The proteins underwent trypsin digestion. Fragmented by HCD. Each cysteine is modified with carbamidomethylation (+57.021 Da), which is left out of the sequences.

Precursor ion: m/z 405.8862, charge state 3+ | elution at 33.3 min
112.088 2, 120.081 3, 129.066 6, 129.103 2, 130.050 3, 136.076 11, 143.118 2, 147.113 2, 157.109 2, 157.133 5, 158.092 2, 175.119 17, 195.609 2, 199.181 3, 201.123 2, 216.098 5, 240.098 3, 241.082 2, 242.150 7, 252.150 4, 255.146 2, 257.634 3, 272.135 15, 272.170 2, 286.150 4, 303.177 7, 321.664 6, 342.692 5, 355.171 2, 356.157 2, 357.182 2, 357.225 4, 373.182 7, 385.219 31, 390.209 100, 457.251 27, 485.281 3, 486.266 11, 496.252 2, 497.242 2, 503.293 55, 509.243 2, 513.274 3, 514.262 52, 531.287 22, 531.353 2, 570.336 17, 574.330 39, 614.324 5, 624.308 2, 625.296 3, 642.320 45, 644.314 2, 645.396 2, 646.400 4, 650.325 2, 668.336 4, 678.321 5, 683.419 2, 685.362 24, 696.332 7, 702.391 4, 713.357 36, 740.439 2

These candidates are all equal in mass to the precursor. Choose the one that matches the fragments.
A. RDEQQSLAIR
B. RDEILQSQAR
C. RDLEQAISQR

Answer: C

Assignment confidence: 0.99
Interpreted peaks: 112.088: immonium R-NH3, 157.109: y1-H2O+, 158.092: y1-NH3+, 175.119: y1+, 195.609: y3++, 201.123: int(IS), 216.098: int(SQ), 252.150: y4++, 257.634: b4++, 272.135: b2+, 286.150: y2-NH3+, 303.177: y2+, 321.664: b5++, 342.692: y6-H2O++, 357.182: b6++, 357.225: a3+, 373.182: y3-NH3+, 385.219: b3+, 390.209: y3+, 485.281: y4-H2O+, 486.266: y4-NH3+, 496.252: b4-H2O+, 503.293: y4+, 514.262: b4+, 574.330: y5+, 614.324: a5+, 624.308: b5-H2O+, 625.296: b5-NH3+, 642.320: b5+, 685.362: y6-NH3+, 696.332: b6-NH3+, 702.391: y6+, 713.357: b6+